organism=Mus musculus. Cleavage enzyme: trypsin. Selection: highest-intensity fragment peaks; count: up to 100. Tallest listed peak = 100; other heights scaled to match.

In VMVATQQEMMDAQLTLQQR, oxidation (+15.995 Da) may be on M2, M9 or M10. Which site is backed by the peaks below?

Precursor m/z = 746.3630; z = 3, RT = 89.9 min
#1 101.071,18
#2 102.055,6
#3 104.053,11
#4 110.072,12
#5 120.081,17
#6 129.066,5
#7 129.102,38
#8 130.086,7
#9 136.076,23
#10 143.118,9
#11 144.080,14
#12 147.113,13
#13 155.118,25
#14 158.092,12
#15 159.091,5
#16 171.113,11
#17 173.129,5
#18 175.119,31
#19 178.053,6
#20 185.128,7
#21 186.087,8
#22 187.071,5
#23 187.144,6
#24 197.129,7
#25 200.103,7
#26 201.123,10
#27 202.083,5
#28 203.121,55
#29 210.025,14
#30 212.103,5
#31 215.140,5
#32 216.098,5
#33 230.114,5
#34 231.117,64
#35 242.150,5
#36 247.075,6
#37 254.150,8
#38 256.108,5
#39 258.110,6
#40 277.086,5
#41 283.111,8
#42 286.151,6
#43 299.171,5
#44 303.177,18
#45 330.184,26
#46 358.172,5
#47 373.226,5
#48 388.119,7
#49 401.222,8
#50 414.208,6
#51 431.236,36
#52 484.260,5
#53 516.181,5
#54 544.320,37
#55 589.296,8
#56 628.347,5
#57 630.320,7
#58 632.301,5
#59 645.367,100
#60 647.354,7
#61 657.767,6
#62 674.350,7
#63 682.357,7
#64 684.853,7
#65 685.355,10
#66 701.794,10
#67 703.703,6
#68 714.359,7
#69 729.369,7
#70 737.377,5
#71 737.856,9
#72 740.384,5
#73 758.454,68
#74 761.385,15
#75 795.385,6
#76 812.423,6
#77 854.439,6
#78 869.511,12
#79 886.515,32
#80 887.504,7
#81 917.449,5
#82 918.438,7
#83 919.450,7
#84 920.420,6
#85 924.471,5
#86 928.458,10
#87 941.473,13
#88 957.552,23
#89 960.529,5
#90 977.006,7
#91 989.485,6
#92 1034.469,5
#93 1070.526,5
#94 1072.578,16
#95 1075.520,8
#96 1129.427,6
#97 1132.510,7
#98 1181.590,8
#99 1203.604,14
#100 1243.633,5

The peptide is VMVATQQEM[Oxidation]MDAQLTLQQR, with the modification on M9. When tested against b9 at 1034.469 and y10 at 1203.604, the placement at M9 holds and the placement at M10 does not. b2 at 231.117, b3 at 330.184 and b4 at 401.222 can be explained by M9 but not by M2.

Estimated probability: 95%
Peak identities:
101.071,immonium Q
102.055,immonium E
104.053,immonium M
143.118,int. VA-CO
158.092,y1-NH3
171.113,int. VA
175.119,y1
187.071,int. DA
187.144,int. LT-CO
197.129,int. LT-H2O
200.103,int. AQ
203.121,a2
212.103,int. TQ-H2O
215.140,int. LT
230.114,int. TQ
231.117,b2
242.150,int. QL
247.075,int. MD
258.110,int. QE
277.086,int. EM[Oxidation]
286.151,y2-NH3
303.177,y2
330.184,b3
358.172,int. TQQ
373.226,a4
401.222,b4
414.208,y3-NH3
431.236,y3
484.260,b5-H2O
544.320,y4
628.347,y5-NH3
645.367,y5
740.384,b7-H2O
758.454,y6
886.515,y7
957.552,y8
1034.469,b9
1072.578,y9
1203.604,y10